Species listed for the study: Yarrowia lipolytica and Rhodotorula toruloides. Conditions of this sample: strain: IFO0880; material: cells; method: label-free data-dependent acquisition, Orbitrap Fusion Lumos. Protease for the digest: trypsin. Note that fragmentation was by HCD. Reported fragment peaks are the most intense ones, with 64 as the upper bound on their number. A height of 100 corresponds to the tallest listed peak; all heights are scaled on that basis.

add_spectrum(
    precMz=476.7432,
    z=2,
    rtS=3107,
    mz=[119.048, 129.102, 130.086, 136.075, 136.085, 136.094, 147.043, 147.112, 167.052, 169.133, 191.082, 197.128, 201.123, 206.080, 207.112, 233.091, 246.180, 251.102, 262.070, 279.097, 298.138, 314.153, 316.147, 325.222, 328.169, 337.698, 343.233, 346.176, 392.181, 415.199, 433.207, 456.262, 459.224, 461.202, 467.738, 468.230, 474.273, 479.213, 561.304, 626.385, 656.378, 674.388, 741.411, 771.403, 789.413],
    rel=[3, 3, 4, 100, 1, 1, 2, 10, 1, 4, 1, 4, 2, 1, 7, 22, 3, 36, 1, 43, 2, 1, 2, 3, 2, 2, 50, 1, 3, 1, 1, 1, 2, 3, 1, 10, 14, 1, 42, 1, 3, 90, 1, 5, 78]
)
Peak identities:
  147.112 y1 +K
  246.180 y2 +V
  343.233 y3 +P
  474.273 y4 +M
  561.304 y5 +S
  674.388 y6 +L
  337.698 y6^2+
  789.413 y7 +D
  279.097 b2 +YD
  392.181 b3 +L
  479.213 b4 +S
  129.102 y1-18
  130.086 y1-17
  325.222 y3-18
  456.262 y4-18
  656.378 y6-18
  771.403 y7-18
  461.202 b4-18
  251.102 a2
  467.738 parent-18^2+
  468.230 parent-17^2+
  169.133 int PV-28
  197.128 int PV
  201.123 int LS
  298.138 int DLS-18
  316.147 int DLS
  328.169 int MPV
  415.199 int SMPV
  136.075 imm(Y)
Proposed peptide: YDLSMPVK
Match confidence: secure, 99%
Lower-ranked matches: none
PTMs: none; Chemical formula: C43H69N9O13S; Monoisotopic mass: 951.4736 Da; Mass error: -1.8 ppm; Matched intensity: 91%; Bonds covered: 7 of 7; Precursor neutral mass: 951.472 Da; Order taken from the database: none